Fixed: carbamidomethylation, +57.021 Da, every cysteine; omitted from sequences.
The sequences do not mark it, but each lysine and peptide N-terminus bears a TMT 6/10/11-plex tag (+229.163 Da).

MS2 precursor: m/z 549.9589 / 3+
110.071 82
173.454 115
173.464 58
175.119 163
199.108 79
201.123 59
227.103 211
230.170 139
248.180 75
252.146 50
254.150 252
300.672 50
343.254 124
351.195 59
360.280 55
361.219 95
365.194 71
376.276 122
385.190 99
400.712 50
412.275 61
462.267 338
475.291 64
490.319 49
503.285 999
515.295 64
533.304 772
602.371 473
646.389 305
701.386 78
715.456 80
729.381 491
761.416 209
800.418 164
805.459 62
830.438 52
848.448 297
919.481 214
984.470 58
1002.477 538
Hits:
#1 LCPEASDIATSVR | 99%
Modified residues: only the fixed ones
Molecular formula: C66[13C]4H119N18[15N]O24S
Theoretical neutral mass: 1646.8501 Da
Cleavages seen: 10 of 12
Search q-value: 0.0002
From protein: RUN and FYVE domain-containing protein 1 (RUFY1, Q96T51)
Taxon: Homo sapiens
Order taken from the database: P3-E4, S11-V12
Explained peaks: 175.119 -> y1 | 361.219 -> y3 | 462.267 -> y4 | 533.304 -> y5 | 646.389 -> y6 | 761.416 -> y7 | 848.448 -> y8 | 919.481 -> y9 | 343.254 -> b1 | 503.285 -> b2 | 729.381 -> b4 | 800.418 -> b5 | 1002.477 -> b7 | 515.295 -> y5-H2O | 830.438 -> y8-H2O | 984.470 -> b7-H2O | 475.291 -> a2 | 701.386 -> a4 | 199.108 -> int(PE-CO) | 227.103 -> int(PE) | 230.170 -> whole tag

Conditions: The sample derives from Homo sapiens. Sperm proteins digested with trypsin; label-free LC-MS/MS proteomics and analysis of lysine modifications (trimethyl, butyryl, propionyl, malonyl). Sample details: material: sperm from semen; clinical group: normal. The enzyme used for digestion was trypsin. Note that the data were acquired on Orbitrap Fusion with HCD fragmentation.